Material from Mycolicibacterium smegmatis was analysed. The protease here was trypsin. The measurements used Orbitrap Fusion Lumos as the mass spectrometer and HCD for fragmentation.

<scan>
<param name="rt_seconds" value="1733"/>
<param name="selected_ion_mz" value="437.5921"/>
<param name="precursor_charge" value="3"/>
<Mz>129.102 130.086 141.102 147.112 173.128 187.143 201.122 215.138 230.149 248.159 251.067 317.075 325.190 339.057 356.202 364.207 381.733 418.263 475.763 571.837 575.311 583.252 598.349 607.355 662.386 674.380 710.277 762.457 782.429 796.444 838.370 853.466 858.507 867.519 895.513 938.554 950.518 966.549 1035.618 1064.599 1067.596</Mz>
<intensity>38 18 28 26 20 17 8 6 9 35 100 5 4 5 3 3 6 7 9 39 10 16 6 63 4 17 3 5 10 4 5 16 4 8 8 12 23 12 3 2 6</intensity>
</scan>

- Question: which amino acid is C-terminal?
  Lysine, written K.

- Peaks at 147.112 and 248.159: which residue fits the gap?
  Observed 101.047, residue mass 101.048, matched to threonine (T).

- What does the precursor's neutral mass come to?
  Mass (neutral) 1309.754 Da, computed as (m/z − 1.00728) × 3.

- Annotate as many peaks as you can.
  y1-18 at 129.102, y1-17 at 130.086, a2 at 141.102, y1 at 147.112, internal IT-28 at 187.143, y4-17^2 at 201.122, internal IT at 215.138, y2-18 at 230.149, y2 at 248.159, b7^2 at 325.190, internal AAGR at 356.202, b8^2 at 381.733, y4 at 418.263, b10^2 at 475.763, y11^2 at 571.837, y12-18^2 at 598.349, y12^2 at 607.355, y6 at 662.386, b8 at 762.457, y8 at 858.507, b10 at 950.518

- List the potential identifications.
  PAAGRPVLMGITK [0.99]

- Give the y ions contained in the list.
  y1, y2, y4, y6, y8, y11 and y12.

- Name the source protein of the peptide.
  DNA-directed RNA polymerase subunit beta' (rpoC, A0QS66), residues 1201 to 1213.